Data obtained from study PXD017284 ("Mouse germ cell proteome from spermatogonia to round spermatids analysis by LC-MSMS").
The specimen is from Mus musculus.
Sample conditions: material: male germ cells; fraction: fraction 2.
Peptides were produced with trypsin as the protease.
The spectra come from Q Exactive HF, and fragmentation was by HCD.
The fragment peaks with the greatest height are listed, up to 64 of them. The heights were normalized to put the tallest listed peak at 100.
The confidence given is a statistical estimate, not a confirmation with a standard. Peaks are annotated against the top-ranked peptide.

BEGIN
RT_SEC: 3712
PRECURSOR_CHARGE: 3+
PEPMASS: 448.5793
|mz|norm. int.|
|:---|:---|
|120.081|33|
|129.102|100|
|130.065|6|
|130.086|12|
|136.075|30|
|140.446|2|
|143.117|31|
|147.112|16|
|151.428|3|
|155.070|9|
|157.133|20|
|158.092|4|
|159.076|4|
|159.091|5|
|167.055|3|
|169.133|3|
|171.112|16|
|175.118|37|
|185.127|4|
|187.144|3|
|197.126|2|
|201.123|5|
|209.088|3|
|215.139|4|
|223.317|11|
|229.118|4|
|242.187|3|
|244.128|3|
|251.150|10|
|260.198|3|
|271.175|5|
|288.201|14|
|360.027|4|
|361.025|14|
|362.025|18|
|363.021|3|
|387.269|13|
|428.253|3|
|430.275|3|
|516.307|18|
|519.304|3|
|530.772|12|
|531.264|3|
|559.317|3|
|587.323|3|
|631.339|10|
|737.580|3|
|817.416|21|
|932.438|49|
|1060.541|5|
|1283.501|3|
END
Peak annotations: y7 at 932.44 | y1 at 175.12 | a2 at 143.12 | y6 at 817.42 | internal AL-CO at 157.13 | y4 at 516.31 | b2 at 171.11 | y2 at 288.20 | y3 at 387.27 | y8^2 at 530.77 | y5 at 631.34 | y8 at 1060.54 | internal EV-CO at 201.12 | W immonium at 159.09 | y2-NH3 at 271.18 | internal EV at 229.12 | y1-NH3 at 158.09 | internal AL at 185.13 | internal KD at 244.13 | internal LK at 242.19
Match: VALKDWDEVIR (confident, 99%)
Elemental formula: C61H98N16O18
Calculated mass: 1342.7245 Da
Error: -6.3 ppm
Share of listed intensity explained: 47%
Bond coverage: 9 of 10
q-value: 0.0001
Neutral mass: 1342.716 Da
Order taken from the database: V1-A2